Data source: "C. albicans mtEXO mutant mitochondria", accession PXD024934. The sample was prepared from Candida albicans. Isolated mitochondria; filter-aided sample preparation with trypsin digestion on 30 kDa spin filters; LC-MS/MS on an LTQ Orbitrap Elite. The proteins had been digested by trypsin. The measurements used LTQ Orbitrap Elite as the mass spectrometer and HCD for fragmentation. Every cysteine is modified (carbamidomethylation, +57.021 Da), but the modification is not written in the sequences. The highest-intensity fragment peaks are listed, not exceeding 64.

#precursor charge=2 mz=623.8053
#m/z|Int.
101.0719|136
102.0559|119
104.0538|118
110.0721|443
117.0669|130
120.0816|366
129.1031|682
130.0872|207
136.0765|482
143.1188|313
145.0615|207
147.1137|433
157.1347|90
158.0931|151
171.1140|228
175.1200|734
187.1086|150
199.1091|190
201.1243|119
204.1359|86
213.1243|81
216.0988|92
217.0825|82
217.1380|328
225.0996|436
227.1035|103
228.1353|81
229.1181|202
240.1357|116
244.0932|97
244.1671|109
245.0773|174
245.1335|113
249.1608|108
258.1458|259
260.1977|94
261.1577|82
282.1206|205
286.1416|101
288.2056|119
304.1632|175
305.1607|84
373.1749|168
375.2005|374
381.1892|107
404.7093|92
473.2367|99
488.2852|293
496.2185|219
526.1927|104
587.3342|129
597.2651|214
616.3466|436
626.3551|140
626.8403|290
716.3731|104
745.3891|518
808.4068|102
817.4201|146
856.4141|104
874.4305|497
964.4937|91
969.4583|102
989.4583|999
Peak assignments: 175.1200 [y1+ +R], 304.1632 [y2+ +E], 375.2005 [y3+ +A], 488.2852 [y4+ +L], 616.3466 [y5+ +Q], 745.3891 [y6+ +E], 874.4305 [y7+ +E], 989.4583 [y8+ +D], 145.0615 [b2+ +SG], 258.1458 [b3+ +L], 373.1749 [b4+ +D], 158.0931 [y1-NH3+], 856.4141 [y7-H2O+], 240.1357 [b3-H2O+], 117.0669 [a2+], 286.1416 [int GLD], 101.0719 [Imm-Q], 102.0559 [Imm-E]
Likeliest peptide: SGLDEEQLAER 0.99
Formula: C50H83N15O22
Monoisotopic mass: 1245.5837 Da
Mass error: +9.9 ppm
Explained intensity: 40%
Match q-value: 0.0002
Order not fixed by the main ion series: S1-G2